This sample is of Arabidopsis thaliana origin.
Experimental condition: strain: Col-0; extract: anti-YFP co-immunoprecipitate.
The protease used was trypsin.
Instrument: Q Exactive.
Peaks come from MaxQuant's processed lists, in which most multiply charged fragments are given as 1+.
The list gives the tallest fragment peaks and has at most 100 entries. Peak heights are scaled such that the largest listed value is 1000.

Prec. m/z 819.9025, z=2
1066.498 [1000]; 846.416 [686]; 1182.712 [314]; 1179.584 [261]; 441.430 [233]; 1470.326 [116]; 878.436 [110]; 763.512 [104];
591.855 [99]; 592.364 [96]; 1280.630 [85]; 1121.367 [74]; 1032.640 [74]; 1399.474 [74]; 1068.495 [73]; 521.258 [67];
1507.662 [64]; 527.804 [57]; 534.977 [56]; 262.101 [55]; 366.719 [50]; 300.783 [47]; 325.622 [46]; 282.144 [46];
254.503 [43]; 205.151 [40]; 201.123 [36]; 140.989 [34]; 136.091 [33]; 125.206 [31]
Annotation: y7+ = 846.416, y9+ +GY = 1066.498, y10+ +L = 1179.584, y11+ +T = 1280.630
Match: VMQTLGYPLTMNDR, 0.90
PTMs: none | Share of listed intensity explained: 50%